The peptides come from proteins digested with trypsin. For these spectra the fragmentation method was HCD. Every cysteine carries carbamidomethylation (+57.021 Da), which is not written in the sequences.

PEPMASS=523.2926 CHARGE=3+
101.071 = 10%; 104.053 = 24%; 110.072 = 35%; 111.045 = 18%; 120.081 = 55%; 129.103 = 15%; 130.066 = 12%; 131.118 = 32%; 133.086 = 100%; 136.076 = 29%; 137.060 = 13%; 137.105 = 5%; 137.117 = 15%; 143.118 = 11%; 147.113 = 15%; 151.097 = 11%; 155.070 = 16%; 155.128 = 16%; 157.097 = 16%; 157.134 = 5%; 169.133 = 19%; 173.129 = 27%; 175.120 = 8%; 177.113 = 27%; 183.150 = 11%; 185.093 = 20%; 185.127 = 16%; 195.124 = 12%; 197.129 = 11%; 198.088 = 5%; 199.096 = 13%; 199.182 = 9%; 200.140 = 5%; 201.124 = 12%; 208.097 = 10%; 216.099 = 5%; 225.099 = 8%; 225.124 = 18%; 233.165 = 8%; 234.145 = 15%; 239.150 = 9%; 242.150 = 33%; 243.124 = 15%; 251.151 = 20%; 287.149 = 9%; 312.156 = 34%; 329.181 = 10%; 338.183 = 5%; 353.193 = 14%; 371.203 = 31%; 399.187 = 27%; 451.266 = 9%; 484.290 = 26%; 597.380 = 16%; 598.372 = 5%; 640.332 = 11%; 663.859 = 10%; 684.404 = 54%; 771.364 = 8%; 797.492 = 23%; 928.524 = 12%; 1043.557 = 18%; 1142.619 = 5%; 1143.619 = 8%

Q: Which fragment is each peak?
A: 147.113 y1, 234.145 y2, 371.203 y3, 484.290 y4, 597.380 y5, 684.404 y6, 797.492 y7, 928.524 y8, 1043.557 y9, 1142.619 y10, 663.859 y12++, 242.150 b2, 329.181 b3, 640.332 b6, 771.364 b7, 129.103 y1-H2O, 353.193 y3-H2O, 225.124 b2-NH3, 312.156 b3-NH3, 338.183 internal LHS, 399.187 internal SPVD, 451.266 internal SILH, 101.071 immonium Q, 104.053 immonium M, 110.072 immonium H

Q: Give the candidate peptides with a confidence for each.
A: IQSPVDMLSILHSK
ID confidence: secure, 99%
Lower-ranked matches: none found

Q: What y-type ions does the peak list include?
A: y1, y2, y3, y4, y5, y6, y7, y8, y9, y10 and y12.

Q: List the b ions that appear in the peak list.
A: b2, b3, b6 and b7.